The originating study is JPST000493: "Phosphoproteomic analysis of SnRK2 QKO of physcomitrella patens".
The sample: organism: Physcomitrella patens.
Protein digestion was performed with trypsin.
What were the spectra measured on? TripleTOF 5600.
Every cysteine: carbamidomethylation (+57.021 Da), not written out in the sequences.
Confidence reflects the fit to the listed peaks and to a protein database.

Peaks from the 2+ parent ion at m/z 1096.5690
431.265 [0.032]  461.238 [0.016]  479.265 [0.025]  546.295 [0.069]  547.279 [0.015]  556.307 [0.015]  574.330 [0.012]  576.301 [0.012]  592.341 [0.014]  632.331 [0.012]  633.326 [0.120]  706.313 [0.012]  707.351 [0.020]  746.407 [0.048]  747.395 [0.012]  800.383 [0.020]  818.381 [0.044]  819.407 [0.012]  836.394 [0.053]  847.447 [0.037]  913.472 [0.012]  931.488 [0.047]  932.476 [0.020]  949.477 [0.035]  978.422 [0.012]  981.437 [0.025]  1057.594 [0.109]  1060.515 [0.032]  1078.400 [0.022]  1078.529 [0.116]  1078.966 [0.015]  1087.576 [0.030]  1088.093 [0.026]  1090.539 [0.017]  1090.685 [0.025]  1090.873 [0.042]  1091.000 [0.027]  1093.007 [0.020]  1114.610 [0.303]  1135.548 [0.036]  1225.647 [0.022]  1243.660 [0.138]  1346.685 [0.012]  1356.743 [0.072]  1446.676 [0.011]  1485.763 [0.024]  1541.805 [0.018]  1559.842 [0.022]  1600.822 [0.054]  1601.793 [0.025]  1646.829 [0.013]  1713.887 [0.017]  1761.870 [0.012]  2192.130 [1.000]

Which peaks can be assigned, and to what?
| m/z | ion |
|---|---|
| 431.27 | y4+ |
| 546.30 | y5+ |
| 633.33 | y6+ |
| 746.41 | y7+ |
| 847.45 | y8+ |
| 1057.59 | y10+ |
| 1114.61 | y11+ |
| 1243.66 | y12+ |
| 1356.74 | y13+ |
| 1485.76 | y14+ |
| 1600.82 | y15+ |
| 1713.89 | y16+ |
| 592.34 | b5+ |
| 707.35 | b6+ |
| 836.39 | b7+ |
| 949.48 | b8+ |
| 1078.53 | b9+ |
| 1135.55 | b10+ |
| 1559.84 | b14+ |
| 1646.83 | b15+ |
| 1761.87 | b16+ |
| 1225.65 | y12-H2O+ |
| 461.24 | b4-H2O+ |
| 574.33 | b5-H2O+ |
| 818.38 | b7-H2O+ |
| 931.49 | b8-H2O+ |
| 1060.52 | b9-H2O+ |
| 1541.81 | b14-H2O+ |
| 1087.58 | p-H2O++ |
| 2192.13 | p+ |

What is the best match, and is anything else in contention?
LTYTLDEIEGPLTISN(deam)GNLK (confidence 0.98)

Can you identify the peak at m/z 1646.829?
m/z 1646.829 is b15+: the first 15 residues (LTYTLDEIEGPLTIS), charge 1+.

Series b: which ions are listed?
b5, b6, b7, b8, b9, b10, b14, b15 and b16.

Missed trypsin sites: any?
The peptide contains none.